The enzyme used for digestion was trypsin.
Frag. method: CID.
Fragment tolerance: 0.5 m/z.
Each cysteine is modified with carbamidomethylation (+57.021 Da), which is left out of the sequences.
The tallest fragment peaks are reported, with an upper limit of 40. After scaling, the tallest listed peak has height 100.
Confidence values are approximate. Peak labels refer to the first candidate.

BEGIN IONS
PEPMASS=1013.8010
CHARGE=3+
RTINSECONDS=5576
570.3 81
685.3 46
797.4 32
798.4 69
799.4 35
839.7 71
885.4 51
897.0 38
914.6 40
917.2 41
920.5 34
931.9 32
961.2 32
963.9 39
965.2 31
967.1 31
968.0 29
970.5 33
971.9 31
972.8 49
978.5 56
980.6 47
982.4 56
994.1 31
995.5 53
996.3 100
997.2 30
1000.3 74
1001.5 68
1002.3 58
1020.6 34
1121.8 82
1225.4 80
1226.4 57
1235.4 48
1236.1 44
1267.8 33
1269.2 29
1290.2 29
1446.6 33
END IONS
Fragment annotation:
mz,ion
570.3,y(5)
798.4,y(7)
885.4,y(8)
1000.3,y(9)
685.3,b(6)
1020.6,b(18)++
1121.8,b(20)++
1235.4,b(22)++
797.4,y(14)++ or b(14)++
1446.6,y(13) or b(13)
799.4,y(7) isotope
Likeliest peptide: CLGLQLPFSDEADFSEMVDSPMPQGLR
Conf.: 60%
Lower-ranked matches: another sequence or form 40%
Observed mass: 3038.381 Da